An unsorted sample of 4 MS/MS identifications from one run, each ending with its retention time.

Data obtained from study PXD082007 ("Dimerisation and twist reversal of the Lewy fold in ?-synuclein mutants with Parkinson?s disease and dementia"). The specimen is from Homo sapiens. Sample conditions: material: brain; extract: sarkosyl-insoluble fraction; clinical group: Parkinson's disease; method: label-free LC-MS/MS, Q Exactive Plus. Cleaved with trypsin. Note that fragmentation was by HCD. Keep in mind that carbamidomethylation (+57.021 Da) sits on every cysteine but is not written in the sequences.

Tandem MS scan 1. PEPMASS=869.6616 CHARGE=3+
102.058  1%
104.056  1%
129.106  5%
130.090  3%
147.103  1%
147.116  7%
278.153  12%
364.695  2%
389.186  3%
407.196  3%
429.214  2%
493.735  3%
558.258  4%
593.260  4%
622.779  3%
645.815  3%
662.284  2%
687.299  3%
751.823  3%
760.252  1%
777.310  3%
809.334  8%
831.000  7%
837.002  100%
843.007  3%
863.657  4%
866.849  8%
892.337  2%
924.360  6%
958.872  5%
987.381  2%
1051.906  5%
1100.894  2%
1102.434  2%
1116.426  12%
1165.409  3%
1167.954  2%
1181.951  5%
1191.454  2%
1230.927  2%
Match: ASRRGAEEEEEEEDDDS(ph)GEEMK (firm, 99%)
Peak identities: y2 at 278.153; b7++ at 364.695; y3-H2O at 389.186; y3 at 407.196; b8++ at 429.214; b9++ at 493.735; b10++ at 558.258; y5 at 593.260; b11++ at 622.779; y6-H3PO4 at 662.284; b12++ at 687.299; b13++ at 751.823; y6 at 760.252; y7-H3PO4 at 777.310; b14++ at 809.334; parent-H3PO4+++ at 837.002; parent-H2O+++ at 863.657; b15++ at 866.849; y8-H3PO4 at 892.337; b16++ at 924.360; b17-H3PO4++ at 958.872; b18-H3PO4++ at 987.381; b19-H3PO4++ at 1051.906; b19++ at 1100.894; b20-H3PO4++ at 1116.426; b20++ at 1165.409; b21-H3PO4++ at 1181.951; b21++ at 1230.927
RT (min): 17.5

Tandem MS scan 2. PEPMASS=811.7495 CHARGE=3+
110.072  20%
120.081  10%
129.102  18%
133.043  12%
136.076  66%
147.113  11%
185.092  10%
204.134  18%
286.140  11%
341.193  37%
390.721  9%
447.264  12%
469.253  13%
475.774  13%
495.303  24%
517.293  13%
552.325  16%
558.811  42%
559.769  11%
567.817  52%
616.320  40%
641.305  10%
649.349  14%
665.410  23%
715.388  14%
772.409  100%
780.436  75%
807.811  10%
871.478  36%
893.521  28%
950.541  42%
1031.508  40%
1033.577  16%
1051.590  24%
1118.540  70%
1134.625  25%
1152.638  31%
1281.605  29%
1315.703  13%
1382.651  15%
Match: RGPAIGIDLGTTYSCVGVFQHGK (firm, 99%)
Peak identities: imm. H at 110.072; imm. F at 120.081; y1-H2O at 129.102; imm. C(cam) at 133.043; imm. Y at 136.076; y1 at 147.113; y2 at 204.134; GID internal at 286.140; y3 at 341.193; b8++ at 390.721; b9++ at 447.264; y4 at 469.253; b10++ at 475.774; b5 at 495.303; b11-H2O++ at 517.293; b6 at 552.325; y10++ at 559.769; b12-H2O++ at 567.817; y5 at 616.320; y11++ at 641.305; b13-H2O++ at 649.349; b7 at 665.410; y6 at 715.388; y7 at 772.409; b8 at 780.436; y8 at 871.478; b9 at 893.521; b10 at 950.541; y9 at 1031.508; b11-H2O at 1033.577; b11 at 1051.590; y10 at 1118.540; b12-H2O at 1134.625; b12 at 1152.638; y11 at 1281.605; b13 at 1315.703; y12 at 1382.651
RT (min): 141.3

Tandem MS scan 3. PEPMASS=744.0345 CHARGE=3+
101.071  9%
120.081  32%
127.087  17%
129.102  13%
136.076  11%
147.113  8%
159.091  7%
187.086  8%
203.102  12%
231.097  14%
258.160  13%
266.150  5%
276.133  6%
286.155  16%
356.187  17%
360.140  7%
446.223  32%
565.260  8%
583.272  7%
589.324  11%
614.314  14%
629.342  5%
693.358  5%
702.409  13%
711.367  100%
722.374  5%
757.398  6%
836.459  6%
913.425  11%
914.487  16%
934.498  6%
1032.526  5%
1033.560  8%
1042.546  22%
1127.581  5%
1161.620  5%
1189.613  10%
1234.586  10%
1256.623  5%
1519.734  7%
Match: VWFRIPN(deam)QFQSDPPAPSDK (firm, 98%)
Peak identities: imm. Q at 101.071; imm. F at 120.081; y1-H2O at 129.102; y1 at 147.113; imm. W at 159.091; a2 at 258.160; PPA internal at 266.150; QF internal at 276.133; b2 at 286.155; y7++ at 356.187; y4 at 446.223; PPAPSD internal at 565.260; b4 at 589.324; y6 at 614.314; y7-H2O at 693.358; b5 at 702.409; y7 at 711.367; y9 at 913.425; b7 at 914.487; b8 at 1042.546; a9 at 1161.620; b9 at 1189.613; b12 at 1519.734
RT (min): 143.8

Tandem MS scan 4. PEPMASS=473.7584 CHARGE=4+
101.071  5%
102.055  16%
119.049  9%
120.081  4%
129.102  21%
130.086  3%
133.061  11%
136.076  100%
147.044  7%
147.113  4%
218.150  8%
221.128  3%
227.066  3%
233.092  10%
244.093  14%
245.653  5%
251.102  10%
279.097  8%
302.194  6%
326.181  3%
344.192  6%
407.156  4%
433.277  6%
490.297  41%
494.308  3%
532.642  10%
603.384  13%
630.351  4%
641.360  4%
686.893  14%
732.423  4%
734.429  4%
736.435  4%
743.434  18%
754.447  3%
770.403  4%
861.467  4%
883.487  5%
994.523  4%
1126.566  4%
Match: YN(deam)QLLRIEEELGSKAK (firm, 98%)
Peak identities: imm. Q at 101.071; imm. E at 102.055; y1-H2O at 129.102; y1-NH3 at 130.086; imm. Y at 136.076; y1 at 147.113; y2 at 218.150; N(deam)Q internal at 244.093; y5++ at 245.653; a2 at 251.102; b2 at 279.097; y6++ at 302.194; GSKA internal at 344.192; b3 at 407.156; y4 at 433.277; y5 at 490.297; y6 at 603.384; y11++ at 630.351; y12++ at 686.893; y7 at 732.423; y13-H2O++ at 734.429; y13++ at 743.434; y8 at 861.467
RT (min): 138.9